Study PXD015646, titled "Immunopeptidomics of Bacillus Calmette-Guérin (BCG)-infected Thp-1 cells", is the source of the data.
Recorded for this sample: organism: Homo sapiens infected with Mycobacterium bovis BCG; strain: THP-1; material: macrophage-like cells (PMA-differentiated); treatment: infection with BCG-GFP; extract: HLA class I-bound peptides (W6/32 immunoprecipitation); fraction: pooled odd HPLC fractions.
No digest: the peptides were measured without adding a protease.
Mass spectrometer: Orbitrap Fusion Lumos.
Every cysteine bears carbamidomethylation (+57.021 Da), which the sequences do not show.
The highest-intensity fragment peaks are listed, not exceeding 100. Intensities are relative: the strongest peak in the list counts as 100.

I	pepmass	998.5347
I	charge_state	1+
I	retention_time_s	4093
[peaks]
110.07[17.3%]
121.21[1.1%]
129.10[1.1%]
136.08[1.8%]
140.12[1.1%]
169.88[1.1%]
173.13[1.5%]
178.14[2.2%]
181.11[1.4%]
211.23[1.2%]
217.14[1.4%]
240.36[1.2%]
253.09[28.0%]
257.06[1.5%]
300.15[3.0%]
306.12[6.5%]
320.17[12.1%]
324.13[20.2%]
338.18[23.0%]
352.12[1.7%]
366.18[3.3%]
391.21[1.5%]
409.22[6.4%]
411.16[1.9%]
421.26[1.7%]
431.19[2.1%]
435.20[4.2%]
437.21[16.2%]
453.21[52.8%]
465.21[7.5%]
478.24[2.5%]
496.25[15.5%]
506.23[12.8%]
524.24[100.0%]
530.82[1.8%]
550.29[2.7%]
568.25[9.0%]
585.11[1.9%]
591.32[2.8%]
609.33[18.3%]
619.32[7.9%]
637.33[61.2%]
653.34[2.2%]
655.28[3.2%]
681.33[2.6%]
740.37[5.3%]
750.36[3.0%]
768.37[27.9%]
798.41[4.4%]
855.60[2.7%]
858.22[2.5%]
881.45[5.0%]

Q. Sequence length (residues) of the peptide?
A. Residues: 9.

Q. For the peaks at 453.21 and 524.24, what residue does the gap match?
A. Difference 71.03, in line with alanine (A) (residue mass 71.04).

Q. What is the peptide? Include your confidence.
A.
1) SLHDAIMIV, very strong, 99%

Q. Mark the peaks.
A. 110.07 (imm. H), 173.13 (a2), 253.09 (internal-HD), 300.15 (internal-DAI), 324.13 (internal-HDA), 338.18 (b3), 366.18 (internal-LHD), 431.19 (internal-DAIM), 435.20 (b4-H2O), 437.21 (internal-LHDA), 453.21 (b4), 496.25 (a5), 506.23 (b5-H2O), 524.24 (b5), 609.33 (a6), 619.32 (b6-H2O), 637.33 (b6), 740.37 (a7), 750.36 (b7-H2O), 768.37 (b7), 798.41 (y7), 881.45 (b8)

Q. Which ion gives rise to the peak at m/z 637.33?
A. That peak, m/z 637.33, is b6: the first 6 residues (SLHDAI), charge 1+.

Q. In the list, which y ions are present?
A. y7.

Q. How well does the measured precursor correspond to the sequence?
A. +0.8 ppm, based on a calculated m/z of 998.5339.

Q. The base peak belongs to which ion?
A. The peak at m/z 524.24 comes from b5, that is, the first 5 residues (SLHDA), charge 1+.